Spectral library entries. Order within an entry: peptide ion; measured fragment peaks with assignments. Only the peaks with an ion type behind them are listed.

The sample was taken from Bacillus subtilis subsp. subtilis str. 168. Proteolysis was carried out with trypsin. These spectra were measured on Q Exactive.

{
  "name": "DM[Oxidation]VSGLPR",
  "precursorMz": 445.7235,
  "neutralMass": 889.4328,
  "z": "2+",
  "moz": [175.119,199.071,255.145,263.070,272.172,442.278,529.309,628.380],
  "ab": [45,19,28,76,13,22,100,78],
  "ann": ["y1","b2-CH4SO","y2-NH3","b2","y2","y4","y5","y6"]
}
Posterior probability: 99%

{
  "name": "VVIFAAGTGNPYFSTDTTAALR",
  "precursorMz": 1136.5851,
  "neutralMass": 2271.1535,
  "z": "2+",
  "moz": [171.149,175.120,199.143,261.158,312.227,332.198,359.241,431.263,632.373,935.474,1082.536,1342.671,1513.706,1671.769,1742.828],
  "ab": [32,20,65,15,26,16,13,10,23,21,22,100,28,41,26],
  "ann": ["a2","y1","b2","internal-IF","b3","internal-IFA","y3","internal-VIFA","y6","y9","y10","y12","y14","y16","y17"]
}
Posterior probability: 99%

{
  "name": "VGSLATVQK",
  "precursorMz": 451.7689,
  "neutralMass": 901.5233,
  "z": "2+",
  "moz": [101.072,101.108,129.102,130.086,147.113,157.097,216.135,226.118,244.129,257.160,258.144,275.171,329.182,339.203,373.210,374.240,393.226,475.288,511.289,546.326,659.411,746.440,785.448,803.462],
  "ab": [17,3,100,42,70,82,3,26,49,25,56,48,14,9,6,23,6,42,18,84,19,33,23,99],
  "ann": ["imm Q","imm K","a2","y1-NH3","y1","b2","a3","b3-H2O","b3","y2-H2O","y2-NH3","y2","internal-TVQ","b4-H2O","internal-SLAT","y3","y8-H2O++","y4","b6-H2O","y5","y6","y7","y8-H2O","y8"]
}
Posterior probability: 99%

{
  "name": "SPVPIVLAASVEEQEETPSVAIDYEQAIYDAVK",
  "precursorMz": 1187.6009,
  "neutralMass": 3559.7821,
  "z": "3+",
  "moz": [102.056,129.103,130.087,136.076,147.113,157.097,167.082,171.114,183.150,185.093,197.129,200.103,211.145,240.098,241.083,246.182,256.167,258.108,259.093,266.150,284.160,310.213,317.220,350.136,355.198,360.141,369.139,387.151,407.267,423.298,432.248,468.283,494.304,565.372,583.307,593.368,595.308,706.454,708.396,777.496,779.434,848.524,890.454,891.456,907.493,917.542,935.563,1016.619,1036.530,1163.672,1199.594,1314.625,1420.772,1427.705,1498.747,1684.835,1762.899,1779.895,1781.894],
  "ab": [8,8,13,12,23,15,31,6,7,37,8,4,18,13,13,8,11,24,17,28,48,31,14,6,39,6,14,15,4,13,23,9,15,15,9,24,47,19,16,25,25,32,6,17,9,9,8,26,11,15,30,77,6,44,80,4,6,5,100],
  "ann": ["imm E","y1-H2O","y1-NH3","imm Y","y1","a2","b2-H2O","internal-VA","internal-PI-CO","b2","internal-PV","internal-QA","internal-PI","internal-EQ-H2O","internal-EE-H2O","y2","a3","internal-EQ","internal-EE","b3-H2O","b3","internal-VPI","y3","internal-YDA","internal-PSVA","internal-EET","internal-EEQ-H2O","internal-EEQ","internal-PVPI","internal-PIVL","y4","internal-PSVAI","b5","a6","internal-PSVAID","b6","y5","b7","y6","b8","y7","b9","y8-NH3","y16++","y8","b10-H2O","b10","b11-H2O","y9","b12","y10","y11","b14","y12","y13","y15","b17-NH3","b17","y16"]
}
Posterior probability: 99%

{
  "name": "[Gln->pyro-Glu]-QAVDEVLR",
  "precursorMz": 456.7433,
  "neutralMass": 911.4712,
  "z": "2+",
  "moz": [102.055,112.087,155.082,158.093,175.119,183.076,254.150,271.177,282.146,288.204,344.144,387.272,397.171,498.304,516.315,613.329,631.342,730.409],
  "ab": [6,2,15,6,65,10,27,9,12,35,10,42,10,7,48,7,100,3],
  "ann": ["imm E","imm R-NH3","a2","y1-NH3","y1","b2","a3","y2-NH3","b3","y2","internal-VDE","y3","b4","y4-H2O","y4","y5-H2O","y5","y6"]
}
Posterior probability: 99%